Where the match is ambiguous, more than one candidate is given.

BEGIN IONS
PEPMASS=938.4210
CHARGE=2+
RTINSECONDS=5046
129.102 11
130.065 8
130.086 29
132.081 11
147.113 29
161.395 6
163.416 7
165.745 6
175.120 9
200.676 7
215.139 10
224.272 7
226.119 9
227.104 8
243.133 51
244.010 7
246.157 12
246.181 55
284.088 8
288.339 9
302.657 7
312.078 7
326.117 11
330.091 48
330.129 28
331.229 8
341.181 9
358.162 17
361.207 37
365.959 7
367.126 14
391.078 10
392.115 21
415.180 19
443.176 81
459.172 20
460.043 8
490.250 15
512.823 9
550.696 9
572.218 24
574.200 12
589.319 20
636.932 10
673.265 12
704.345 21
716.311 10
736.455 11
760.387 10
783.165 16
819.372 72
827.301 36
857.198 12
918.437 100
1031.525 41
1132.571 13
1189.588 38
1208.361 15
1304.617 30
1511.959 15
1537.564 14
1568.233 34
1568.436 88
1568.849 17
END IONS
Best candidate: C[+39.9949]WLEDGTLVDDVEDVK [75%]
Measured neutral mass: 1874.827 Da
Ion assignments: 147.113 -> y1+; 246.181 -> y2+; 361.207 -> y3+; 490.250 -> y4+; 589.319 -> y5+; 704.345 -> y6+; 819.372 -> y7+; 918.437 -> y8+; 1031.525 -> y9+; 1132.571 -> y10+; 1189.588 -> y11+; 1304.617 -> y12+; 330.091 -> b2+; 443.176 -> b3+; 572.218 -> b4+; 129.102 -> y1-H2O+; 130.086 -> y1-NH3+; 312.078 -> b2-H2O+; 827.301 -> b7-H2O+; 415.180 -> a3+; 215.139 -> internal TL; 243.133 -> internal LE; 330.129 -> internal VDD; 358.162 -> internal LED; 459.172 -> internal DDVE

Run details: The sample was taken from Schistosoma mansoni. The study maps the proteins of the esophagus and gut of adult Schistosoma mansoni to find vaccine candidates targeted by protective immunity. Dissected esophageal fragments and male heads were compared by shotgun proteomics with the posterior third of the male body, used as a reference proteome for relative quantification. Recorded for this sample: material: esophageal fragment; time: adult, 45 days after mouse infection. The sample was digested using trypsin.